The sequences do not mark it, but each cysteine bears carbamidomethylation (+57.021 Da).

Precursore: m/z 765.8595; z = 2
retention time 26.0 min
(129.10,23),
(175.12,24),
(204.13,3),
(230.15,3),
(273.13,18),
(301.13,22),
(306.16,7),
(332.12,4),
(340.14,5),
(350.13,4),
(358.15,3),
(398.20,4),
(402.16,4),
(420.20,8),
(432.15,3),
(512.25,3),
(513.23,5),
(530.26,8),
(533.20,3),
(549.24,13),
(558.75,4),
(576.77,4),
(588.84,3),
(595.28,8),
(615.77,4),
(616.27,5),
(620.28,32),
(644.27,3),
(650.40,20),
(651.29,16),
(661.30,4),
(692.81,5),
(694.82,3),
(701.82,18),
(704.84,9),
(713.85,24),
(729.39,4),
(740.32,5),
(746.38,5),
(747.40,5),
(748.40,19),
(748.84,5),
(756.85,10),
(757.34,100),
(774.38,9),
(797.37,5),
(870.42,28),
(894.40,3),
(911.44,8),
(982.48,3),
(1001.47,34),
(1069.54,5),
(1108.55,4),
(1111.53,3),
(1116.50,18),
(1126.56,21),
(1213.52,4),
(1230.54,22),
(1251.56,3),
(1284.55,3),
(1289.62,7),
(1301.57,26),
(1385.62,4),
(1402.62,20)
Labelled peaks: {"y6": 757.34, "y8": 1001.47, "y5": 620.28, "y7": 870.42, "y11": 1301.57, "y1": 175.12, "y10": 1230.54, "y12": 1402.62, "y12++": 701.82, "y9": 1116.50, "y11++": 651.29, "y4": 549.24, "parent-H2O++": 756.85, "b7": 774.38, "b8": 911.44, "b5": 530.26, "y3": 420.20, "y2": 306.16, "b5-NH3": 513.23, "y12-H2O++": 692.81, "y10++ iso1": 616.27, "y6-NH3": 740.32, "y10++": 615.77, "b4-NH3": 398.20, "y9++": 558.75, "b6": 661.30, "internal TAND": 402.16, "y10-NH3": 1213.52, "b6-NH3": 644.27, "b2": 230.15, "y11-NH3": 1284.55, "b10": 1111.53, "internal ANDM": 432.15, "b5-H2O": 512.25, "b9": 982.48}
Putative peptide: KTANDMIHAENMR - 99%
PTMs: none | Chemical formula: C61H103N21O21S2 | Monoisotopic mass: 1529.7079 Da | Precursor mass error: -2.2 ppm | Share of listed intensity explained: 66% | Bond coverage: 12 of 12 | Organism: Homo sapiens | Observed mass: 1529.704 Da | Order not shown by the fragments: none

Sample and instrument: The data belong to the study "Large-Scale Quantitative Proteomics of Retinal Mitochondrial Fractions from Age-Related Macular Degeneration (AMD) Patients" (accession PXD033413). This sample is of Homo sapiens origin. Sample conditions: material: retinal pigment epithelium, organelle-enriched fraction; clinical group: early AMD (Minnesota Grading System stage 2). Protein cleavage by trypsin. Mass spectrometer: Orbitrap Fusion Lumos.